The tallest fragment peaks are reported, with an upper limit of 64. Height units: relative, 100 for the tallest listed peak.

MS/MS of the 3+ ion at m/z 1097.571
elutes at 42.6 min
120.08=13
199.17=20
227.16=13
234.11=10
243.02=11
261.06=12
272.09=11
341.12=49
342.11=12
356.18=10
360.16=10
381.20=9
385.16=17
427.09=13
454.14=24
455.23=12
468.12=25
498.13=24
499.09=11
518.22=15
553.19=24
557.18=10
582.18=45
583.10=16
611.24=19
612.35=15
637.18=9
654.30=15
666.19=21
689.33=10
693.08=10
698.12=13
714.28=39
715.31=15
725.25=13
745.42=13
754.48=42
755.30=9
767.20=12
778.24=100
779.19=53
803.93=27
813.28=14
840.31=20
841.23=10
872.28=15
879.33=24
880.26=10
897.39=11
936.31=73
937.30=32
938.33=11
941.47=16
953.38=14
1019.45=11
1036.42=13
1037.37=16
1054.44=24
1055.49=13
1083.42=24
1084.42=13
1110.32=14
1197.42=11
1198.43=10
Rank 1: LIEAALNDLTPDQIVLFVQNFGTPVNSM[Oxidation]SK
Confidence: firm
Runners-up: none
Modified residues: oxidation on M28
Chemical formula: C147H236N36O47S
Explained intensity: 61%
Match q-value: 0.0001
Source protein: Integrator complex subunit 1 (IntS1, Q9W1C5)
Order not shown by the fragments: P11-I14, L16-Q19, S29-K30
Assignments: 120.08 [Imm-F], 227.16 [b2], 234.11 [y2], 341.12 [y6^2], 356.18 [b3], 381.20 [y3], 427.09 [b4], 468.12 [y4], 498.13 [b5], 582.18 [y5], 583.10 [y5 iso1], 611.24 [b6], 725.25 [b7], 754.48 [b14^2], 778.24 [y7], 779.19 [y7 iso1], 803.93 [b15^2], 840.31 [b8], 841.23 [b8 iso1], 879.33 [y8], 880.26 [y8 iso1], 936.31 [y9], 937.30 [y9 iso1], 953.38 [b9], 1036.42 [b10-H2O], 1054.44 [b10], 1055.49 [b10 iso1], 1083.42 [y10], 1084.42 [y10 iso1], 1197.42 [y11]

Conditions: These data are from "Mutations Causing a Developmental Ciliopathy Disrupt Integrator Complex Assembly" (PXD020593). Species in the dataset: Drosophila melanogaster and Homo sapiens. The sample: strain: S2. Enzyme: trypsin. Instrument for these spectra: Orbitrap Fusion. Fragment m/z values are accurate only to about 0.5.